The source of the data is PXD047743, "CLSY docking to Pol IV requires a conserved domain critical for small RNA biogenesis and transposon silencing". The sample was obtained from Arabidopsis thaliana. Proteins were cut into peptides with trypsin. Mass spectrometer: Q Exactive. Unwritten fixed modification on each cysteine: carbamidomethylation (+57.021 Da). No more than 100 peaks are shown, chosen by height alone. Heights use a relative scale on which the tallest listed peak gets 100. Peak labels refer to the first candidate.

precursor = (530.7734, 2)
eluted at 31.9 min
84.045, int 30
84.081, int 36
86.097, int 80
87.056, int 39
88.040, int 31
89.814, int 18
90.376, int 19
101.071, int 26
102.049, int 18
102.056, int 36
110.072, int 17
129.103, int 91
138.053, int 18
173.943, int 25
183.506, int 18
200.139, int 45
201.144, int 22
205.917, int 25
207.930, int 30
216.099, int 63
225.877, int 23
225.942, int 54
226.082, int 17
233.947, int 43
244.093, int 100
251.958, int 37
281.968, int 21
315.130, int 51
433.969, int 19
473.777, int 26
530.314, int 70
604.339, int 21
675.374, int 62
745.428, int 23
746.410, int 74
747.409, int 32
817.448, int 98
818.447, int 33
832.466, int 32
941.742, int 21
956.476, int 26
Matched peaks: 604.339 -> y5, 675.374 -> y6 +A, 746.410 -> y7 +A, 817.448 -> y8 +A, 244.093 -> b2 +NE, 315.130 -> b3 +A, 226.082 -> b2-H2O, 87.056 -> a1, 216.099 -> a2, 84.045 -> immonium E-H2O, 86.097 -> immonium L/I, 102.056 -> immonium E, 747.409 -> y7 13C, 818.447 -> y8 13C
Best hit: NEAAATTLNR [fairly high]
Monoisotopic mass: 1059.5309 Da
Share of listed intensity explained: 47%
Bond coverage: 4 of 9
Neutral mass: 1059.532 Da